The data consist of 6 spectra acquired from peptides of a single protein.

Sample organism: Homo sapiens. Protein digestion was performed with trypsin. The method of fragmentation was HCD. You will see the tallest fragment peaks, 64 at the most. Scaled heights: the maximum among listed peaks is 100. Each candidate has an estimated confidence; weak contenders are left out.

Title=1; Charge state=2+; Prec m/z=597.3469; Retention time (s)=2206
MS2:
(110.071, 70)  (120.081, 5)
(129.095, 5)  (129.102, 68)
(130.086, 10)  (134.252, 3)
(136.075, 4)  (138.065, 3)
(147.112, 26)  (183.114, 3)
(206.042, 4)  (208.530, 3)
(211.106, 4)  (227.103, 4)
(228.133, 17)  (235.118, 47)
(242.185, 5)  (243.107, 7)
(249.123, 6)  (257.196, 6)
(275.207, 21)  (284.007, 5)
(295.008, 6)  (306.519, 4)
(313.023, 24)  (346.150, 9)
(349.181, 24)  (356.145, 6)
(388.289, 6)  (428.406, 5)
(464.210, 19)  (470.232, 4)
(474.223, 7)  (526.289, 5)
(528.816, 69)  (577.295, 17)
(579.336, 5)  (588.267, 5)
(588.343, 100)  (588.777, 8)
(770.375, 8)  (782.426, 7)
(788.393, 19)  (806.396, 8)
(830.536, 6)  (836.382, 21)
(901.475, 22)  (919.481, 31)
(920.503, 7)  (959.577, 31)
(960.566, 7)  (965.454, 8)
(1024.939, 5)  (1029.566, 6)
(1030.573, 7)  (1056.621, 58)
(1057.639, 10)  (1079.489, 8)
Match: HPEELSLLKK
Confidence: high
Assignments:
147.112: y1
275.207: y2
388.289: y3
830.536: y7
959.577: y8
1056.621: y9
528.816: y9^2+
235.118: b2
806.396: b7
919.481: b8
129.102: y1-18
130.086: y1-17
257.196: y2-18
346.150: b3-18
588.267: b5-18
788.393: b7-18
901.475: b8-18
1029.566: b9-18
588.343: precursor-18^2+
227.103: int. PE
242.185: int. LK
356.145: int. PEE
110.071: Imm-H
1030.573: b9-18 isotope

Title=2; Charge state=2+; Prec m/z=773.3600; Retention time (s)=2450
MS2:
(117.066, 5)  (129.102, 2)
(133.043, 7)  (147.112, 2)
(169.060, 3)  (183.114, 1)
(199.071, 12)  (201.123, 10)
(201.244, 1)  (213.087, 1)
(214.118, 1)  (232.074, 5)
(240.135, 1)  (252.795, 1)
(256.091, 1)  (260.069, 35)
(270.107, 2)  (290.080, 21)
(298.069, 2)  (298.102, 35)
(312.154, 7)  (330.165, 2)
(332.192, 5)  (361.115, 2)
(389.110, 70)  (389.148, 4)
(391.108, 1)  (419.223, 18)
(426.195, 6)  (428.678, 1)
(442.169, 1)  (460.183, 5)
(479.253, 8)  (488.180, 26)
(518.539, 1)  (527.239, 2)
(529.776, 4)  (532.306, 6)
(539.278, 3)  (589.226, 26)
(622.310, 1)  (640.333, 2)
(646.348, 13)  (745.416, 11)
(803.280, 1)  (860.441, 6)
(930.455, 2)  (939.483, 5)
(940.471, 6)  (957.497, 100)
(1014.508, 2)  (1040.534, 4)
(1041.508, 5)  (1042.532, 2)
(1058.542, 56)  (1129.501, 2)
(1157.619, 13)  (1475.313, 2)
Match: (ac)-GC(cam)EVTPDVNISGQK
Confidence: high
Assignments:
147.112: y1
332.192: y3
419.223: y4
532.306: y5
646.348: y6
745.416: y7
860.441: y8
957.497: y9
479.253: y9^2+
1058.542: y10
529.776: y10^2+
1157.619: y11
260.069: b2
389.110: b3
488.180: b4
589.226: b5
129.102: y1-18
939.483: y9-18
940.471: y9-17
1040.534: y10-18
1041.508: y10-17
232.074: a2
361.115: a3
460.183: a4
183.114: int. VT-18
201.123: int. VT
213.087: int. PD
214.118: int. VN
290.080: int. C(cam)E
312.154: int. PDV
330.165: int. EVT
389.148: int. C(cam)EV
426.195: int. PDVN
539.278: int. PDVNI
133.043: Imm-C(cam)

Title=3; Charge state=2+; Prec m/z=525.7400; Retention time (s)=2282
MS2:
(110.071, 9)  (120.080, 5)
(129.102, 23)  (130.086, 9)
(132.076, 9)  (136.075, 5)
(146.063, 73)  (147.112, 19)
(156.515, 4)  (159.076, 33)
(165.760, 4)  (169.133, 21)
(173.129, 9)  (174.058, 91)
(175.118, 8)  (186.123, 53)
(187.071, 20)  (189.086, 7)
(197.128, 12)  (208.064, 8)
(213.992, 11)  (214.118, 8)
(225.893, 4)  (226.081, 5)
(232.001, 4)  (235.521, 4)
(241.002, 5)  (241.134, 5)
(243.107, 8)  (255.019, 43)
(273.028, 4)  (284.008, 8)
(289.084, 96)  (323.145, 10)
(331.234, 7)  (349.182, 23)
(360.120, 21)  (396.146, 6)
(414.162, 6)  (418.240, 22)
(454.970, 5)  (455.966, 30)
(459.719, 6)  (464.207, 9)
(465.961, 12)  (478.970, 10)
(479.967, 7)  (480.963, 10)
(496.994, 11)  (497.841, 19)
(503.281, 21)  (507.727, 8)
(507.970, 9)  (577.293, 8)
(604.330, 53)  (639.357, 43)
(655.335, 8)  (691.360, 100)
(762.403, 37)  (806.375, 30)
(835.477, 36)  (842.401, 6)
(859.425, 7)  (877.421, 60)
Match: (ac)-MDASTGDAIK
Confidence: high
Assignments:
147.112: y1
331.234: y3
503.281: y5
604.330: y6
691.360: y7
762.403: y8
877.421: y9
174.058: b1
289.084: b2
360.120: b3
129.102: y1-18
130.086: y1-17
146.063: a1
159.076: int. AS
187.071: int. DA
189.086: int. ST

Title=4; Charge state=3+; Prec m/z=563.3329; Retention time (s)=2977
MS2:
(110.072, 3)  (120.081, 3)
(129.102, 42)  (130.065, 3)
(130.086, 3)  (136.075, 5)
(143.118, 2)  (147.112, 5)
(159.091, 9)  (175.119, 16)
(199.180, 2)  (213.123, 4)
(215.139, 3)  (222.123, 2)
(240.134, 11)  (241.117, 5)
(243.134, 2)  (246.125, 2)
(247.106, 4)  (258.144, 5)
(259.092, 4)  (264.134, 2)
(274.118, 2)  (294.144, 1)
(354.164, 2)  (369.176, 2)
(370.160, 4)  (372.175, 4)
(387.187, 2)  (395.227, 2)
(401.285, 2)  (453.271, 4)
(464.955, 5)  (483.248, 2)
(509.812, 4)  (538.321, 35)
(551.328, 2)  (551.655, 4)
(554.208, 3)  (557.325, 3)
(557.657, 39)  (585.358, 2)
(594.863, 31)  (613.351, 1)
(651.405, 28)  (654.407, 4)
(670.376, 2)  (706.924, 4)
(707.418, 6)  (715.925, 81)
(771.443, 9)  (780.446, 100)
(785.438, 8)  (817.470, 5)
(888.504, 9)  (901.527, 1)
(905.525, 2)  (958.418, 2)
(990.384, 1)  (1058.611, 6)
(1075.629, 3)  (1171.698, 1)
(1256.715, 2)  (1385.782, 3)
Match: KEELIGIAYNRLIR
Confidence: high
Assignments:
175.119: y1
401.285: y3
905.525: y7
453.271: y7^2+
509.812: y8^2+
1075.629: y9
538.321: y9^2+
594.863: y10^2+
651.405: y11^2+
715.925: y12^2+
780.446: y13^2+
258.144: b2
387.187: b3
613.351: b5
670.376: b6
654.407: y5-17
817.470: y6-17
888.504: y7-17
1058.611: y9-17
1171.698: y10-17
706.924: y12-18^2+
707.418: y12-17^2+
771.443: y13-18^2+
240.134: b2-18
241.117: b2-17
369.176: b3-18
370.160: b3-17
483.248: b4-17
585.358: a5
557.325: precursor-18^3+
557.657: precursor-17^3+
215.139: int. EL-28
243.134: int. EL
259.092: int. EE
354.164: int. EEL-18
372.175: int. EEL
136.075: Imm-Y

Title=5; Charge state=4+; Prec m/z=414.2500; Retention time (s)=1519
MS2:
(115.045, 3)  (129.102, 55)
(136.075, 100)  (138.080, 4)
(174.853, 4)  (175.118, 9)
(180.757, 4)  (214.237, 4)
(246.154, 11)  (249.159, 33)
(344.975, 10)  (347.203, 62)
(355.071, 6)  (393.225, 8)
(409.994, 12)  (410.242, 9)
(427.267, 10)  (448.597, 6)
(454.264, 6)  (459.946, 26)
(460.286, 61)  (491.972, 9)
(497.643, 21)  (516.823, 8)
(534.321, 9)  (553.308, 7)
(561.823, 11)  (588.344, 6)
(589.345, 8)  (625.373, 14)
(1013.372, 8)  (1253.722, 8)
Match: YLKKYKNKQITAR
Confidence: high
Assignments:
175.118: y1
246.154: y2
347.203: y3
460.286: y4
588.344: y5
625.373: y10^2+
459.946: y11^3+
497.643: y12^3+
589.345: b9-17^2+
249.159: a2
409.994: precursor-17^4+
136.075: Imm-Y
410.242: precursor-17^4+ isotope

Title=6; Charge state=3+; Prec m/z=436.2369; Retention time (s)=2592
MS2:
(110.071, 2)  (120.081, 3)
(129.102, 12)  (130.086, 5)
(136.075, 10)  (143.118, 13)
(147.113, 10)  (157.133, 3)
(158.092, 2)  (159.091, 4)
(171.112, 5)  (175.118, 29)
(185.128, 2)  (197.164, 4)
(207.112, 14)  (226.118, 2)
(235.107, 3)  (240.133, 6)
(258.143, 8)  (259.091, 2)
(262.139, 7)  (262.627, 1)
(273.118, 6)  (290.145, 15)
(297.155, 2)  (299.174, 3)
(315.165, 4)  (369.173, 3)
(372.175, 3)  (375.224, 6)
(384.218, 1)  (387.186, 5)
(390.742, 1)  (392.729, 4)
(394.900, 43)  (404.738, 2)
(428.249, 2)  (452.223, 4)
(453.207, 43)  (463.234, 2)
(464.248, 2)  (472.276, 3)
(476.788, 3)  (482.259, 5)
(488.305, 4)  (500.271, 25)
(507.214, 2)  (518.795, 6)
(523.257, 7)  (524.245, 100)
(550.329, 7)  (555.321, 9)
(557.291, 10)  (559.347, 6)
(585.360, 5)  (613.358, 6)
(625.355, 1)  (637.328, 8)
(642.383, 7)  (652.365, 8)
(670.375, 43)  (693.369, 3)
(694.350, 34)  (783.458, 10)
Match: KEELIGIAYN(deam)R
Confidence: high
Assignments:
175.118: y1
290.145: y2
453.207: y3
524.245: y4
262.627: y4^2+
637.328: y5
694.350: y6
258.143: b2
387.186: b3
500.271: b4
613.358: b5
670.375: b6
783.458: b7
158.092: y1-17
273.118: y2-17
507.214: y4-17
240.133: b2-18
369.173: b3-18
482.259: b4-18
652.365: b6-18
472.276: a4
585.360: a5
642.383: a6
143.118: int. IG-28
157.133: int. IA-28
171.112: int. IG
185.128: int. IA
207.112: int. AY-28
235.107: int. AY
259.091: int. EE
372.175: int. EEL
136.075: Imm-Y

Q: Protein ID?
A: Fermitin family homolog 2 (FERMT2, Q96AC1).

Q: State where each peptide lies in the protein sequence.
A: HPEELSLLKK (134-143), GCEVTPDVNISGQK (425-438), YLKKYKNKQITAR (526-538), KEELIGIAYNR (582-592), KEELIGIAYNRLIR (582-595), MDASTGDAIK (596-605).

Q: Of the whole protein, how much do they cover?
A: 9% (61 of 680 residues).